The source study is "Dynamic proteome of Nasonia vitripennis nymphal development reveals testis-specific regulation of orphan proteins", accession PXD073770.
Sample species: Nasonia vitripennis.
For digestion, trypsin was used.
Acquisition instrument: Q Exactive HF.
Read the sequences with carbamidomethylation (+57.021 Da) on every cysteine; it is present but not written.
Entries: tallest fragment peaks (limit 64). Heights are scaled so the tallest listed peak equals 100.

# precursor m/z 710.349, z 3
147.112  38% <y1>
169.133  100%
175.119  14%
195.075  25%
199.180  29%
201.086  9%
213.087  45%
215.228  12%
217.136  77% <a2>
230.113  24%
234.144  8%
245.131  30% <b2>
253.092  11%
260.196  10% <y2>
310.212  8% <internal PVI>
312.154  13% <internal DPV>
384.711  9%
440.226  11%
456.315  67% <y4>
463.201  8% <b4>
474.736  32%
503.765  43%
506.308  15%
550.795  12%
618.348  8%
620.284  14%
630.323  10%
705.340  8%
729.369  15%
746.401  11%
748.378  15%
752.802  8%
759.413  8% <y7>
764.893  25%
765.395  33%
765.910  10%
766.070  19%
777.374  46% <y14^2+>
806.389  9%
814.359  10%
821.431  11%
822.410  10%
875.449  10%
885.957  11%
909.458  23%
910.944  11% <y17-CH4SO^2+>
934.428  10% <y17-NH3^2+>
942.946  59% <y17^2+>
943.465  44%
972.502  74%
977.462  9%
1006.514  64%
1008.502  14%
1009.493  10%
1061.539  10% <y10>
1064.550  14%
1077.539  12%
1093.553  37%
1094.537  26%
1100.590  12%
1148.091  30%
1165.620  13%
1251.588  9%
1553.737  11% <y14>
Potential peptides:
#1 LMAM[Oxidation]IPHEESNTTSDPVIK, strong
Mods: oxidation on M4
Calculated monoisotopic mass: 2128.0180 Da
Intensity explained: 28%
Backbone bonds with an ion: 8 of 18
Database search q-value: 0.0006
Source protein: Achaete scute target 1 (A0A7M7QZ20)
Protein's organism: Nasonia vitripennis
Order taken from the database: L1-M2, A3-M4, P6-E9, S10-T12, T13-D15, P16-V17
Probably mixed in: LGHVVMGGQSASPYQQLTEK, charge 3, m/z 710.69; its peaks: b5 506.308, y6 746.401, y7 909.458, y8 1006.514, y9 1093.553